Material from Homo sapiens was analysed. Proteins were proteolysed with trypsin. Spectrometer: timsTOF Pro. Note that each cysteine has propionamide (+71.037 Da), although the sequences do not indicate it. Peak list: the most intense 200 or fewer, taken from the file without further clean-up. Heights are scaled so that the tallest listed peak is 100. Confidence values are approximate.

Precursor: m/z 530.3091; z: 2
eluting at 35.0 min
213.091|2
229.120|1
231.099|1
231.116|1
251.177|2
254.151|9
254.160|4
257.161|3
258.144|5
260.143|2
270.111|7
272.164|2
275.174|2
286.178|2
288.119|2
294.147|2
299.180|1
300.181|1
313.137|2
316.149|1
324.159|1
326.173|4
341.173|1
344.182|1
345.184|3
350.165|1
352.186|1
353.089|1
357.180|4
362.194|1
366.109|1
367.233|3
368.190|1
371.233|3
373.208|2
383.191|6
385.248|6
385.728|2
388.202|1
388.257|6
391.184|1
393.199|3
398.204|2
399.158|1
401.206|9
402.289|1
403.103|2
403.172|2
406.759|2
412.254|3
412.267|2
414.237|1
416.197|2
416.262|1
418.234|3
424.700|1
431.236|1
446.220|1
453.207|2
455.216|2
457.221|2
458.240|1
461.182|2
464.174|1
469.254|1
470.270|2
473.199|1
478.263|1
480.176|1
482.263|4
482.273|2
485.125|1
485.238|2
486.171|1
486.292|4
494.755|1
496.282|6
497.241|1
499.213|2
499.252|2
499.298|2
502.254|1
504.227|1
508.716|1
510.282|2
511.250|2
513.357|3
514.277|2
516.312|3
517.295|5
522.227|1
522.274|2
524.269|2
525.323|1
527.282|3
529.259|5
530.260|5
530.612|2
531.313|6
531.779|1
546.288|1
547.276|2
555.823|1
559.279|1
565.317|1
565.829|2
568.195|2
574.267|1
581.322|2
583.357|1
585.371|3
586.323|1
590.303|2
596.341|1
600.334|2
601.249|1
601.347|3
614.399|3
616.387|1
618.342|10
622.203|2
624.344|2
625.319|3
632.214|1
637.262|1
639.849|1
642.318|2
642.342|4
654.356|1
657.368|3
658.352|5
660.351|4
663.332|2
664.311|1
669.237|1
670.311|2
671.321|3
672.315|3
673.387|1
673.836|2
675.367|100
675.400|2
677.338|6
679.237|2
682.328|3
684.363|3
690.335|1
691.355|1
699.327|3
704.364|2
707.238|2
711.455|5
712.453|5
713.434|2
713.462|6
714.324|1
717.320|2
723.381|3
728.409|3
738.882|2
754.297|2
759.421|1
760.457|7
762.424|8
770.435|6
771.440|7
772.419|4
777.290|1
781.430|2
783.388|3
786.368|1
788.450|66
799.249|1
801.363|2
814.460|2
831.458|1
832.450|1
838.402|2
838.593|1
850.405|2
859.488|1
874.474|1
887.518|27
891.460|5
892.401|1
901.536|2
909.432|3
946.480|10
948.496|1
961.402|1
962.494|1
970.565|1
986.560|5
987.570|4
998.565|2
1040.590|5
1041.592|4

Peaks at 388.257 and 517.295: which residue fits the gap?
A residue mass of 129.043, that of glutamate (E), matches the observed gap of 129.038.

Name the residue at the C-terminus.
The residue is lysine (K).

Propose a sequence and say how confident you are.
1. ATVLGTELQK - high, 99%

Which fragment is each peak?
275.174 is y2, 388.257 is y3, 517.295 is y4, 618.342 is y5, 675.367 is y6, 788.450 is y7, 887.518 is y8, 272.164 is b3, 385.248 is b4, 257.161 is y2-H2O, 258.144 is y2-NH3, 371.233 is y3-NH3, 600.334 is y5-H2O, 657.368 is y6-H2O, 658.352 is y6-NH3, 770.435 is y7-H2O, 771.440 is y7-NH3, 385.728 is y7-H2O^2+, 970.565 is y9-H2O, 254.151 is b3-H2O, 367.233 is b4-H2O, 654.356 is b7-H2O, 231.099 is internal-TE, 288.119 is internal-GTE
Probably mixed in: IETIAASSTPTPIRK/3 at m/z 528.97, with 344.182 is b3, 614.399 is y5, 711.455 is y6, 986.560 is y9